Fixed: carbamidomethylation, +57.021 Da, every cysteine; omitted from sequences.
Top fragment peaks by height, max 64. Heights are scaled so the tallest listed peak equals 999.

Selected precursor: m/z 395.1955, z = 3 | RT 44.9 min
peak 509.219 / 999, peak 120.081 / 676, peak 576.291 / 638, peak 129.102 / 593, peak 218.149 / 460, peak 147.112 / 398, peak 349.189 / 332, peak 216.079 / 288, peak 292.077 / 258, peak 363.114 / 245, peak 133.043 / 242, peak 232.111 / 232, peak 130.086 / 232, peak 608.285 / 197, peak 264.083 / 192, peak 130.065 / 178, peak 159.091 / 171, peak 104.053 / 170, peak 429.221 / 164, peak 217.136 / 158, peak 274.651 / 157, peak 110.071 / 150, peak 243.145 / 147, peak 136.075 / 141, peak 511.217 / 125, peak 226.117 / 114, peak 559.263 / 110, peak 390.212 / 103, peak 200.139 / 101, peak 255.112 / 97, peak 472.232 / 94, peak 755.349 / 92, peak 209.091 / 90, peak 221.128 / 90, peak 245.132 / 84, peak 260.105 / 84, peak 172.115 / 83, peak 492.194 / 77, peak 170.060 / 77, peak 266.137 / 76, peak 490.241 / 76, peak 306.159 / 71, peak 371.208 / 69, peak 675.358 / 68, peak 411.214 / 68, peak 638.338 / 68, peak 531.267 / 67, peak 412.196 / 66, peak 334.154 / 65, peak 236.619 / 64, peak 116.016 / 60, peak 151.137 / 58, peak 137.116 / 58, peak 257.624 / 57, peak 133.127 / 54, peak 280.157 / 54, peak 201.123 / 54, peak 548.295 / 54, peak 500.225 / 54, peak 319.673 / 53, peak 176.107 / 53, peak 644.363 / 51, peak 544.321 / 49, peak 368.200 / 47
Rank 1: NKWFVCMAK [confident, 99%]
Mods: only the fixed ones
Chemical formula: C54H82N14O12S2
Theoretical neutral mass: 1182.5678 Da
Precursor error: -2.6 ppm
Precursor neutral mass: 1182.565 Da
Explained peaks:
peak 509.219 / 999 y4, peak 120.081 / 676 immonium F, peak 576.291 / 638 b4, peak 129.102 / 593 y1-H2O, peak 218.149 / 460 y2, peak 147.112 / 398 y1, peak 349.189 / 332 y3, peak 216.079 / 288 none, peak 292.077 / 258 int CM, peak 363.114 / 245 int CMA, peak 133.043 / 242 immonium C(cam), peak 232.111 / 232 int VC-CO, peak 130.086 / 232 y1-NH3, peak 608.285 / 197 y5, peak 264.083 / 192 int CM-CO, peak 130.065 / 178 none, peak 159.091 / 171 immonium W, peak 104.053 / 170 immonium M, peak 429.221 / 164 b3, peak 217.136 / 158 none, peak 274.651 / 157 none, peak 110.071 / 150 none, peak 243.145 / 147 b2, peak 136.075 / 141 none, peak 511.217 / 125 none, peak 226.117 / 114 b2-NH3, peak 559.263 / 110 b4-NH3, peak 390.212 / 103 none, peak 200.139 / 101 y2-H2O, peak 255.112 / 97 y4++, peak 472.232 / 94 none, peak 755.349 / 92 y6, peak 209.091 / 90 none, peak 221.128 / 90 none, peak 245.132 / 84 none, peak 260.105 / 84 int VC, peak 172.115 / 83 none, peak 492.194 / 77 y4-NH3, peak 170.060 / 77 none, peak 266.137 / 76 none, peak 490.241 / 76 none, peak 306.159 / 71 int WF-CO, peak 371.208 / 69 none, peak 675.358 / 68 b5, peak 411.214 / 68 b3-H2O, peak 638.338 / 68 none, peak 531.267 / 67 none, peak 412.196 / 66 b3-NH3, peak 334.154 / 65 int WF, peak 236.619 / 64 none, peak 116.016 / 60 none, peak 151.137 / 58 none, peak 137.116 / 58 none, peak 257.624 / 57 none, peak 133.127 / 54 none, peak 280.157 / 54 none, peak 201.123 / 54 y2-NH3, peak 548.295 / 54 a4, peak 500.225 / 54 none, peak 319.673 / 53 none, peak 176.107 / 53 none, peak 644.363 / 51 none, peak 544.321 / 49 none, peak 368.200 / 47 none

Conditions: Organism of origin: Homo sapiens. Digested with trypsin. Fragmentation was done with HCD.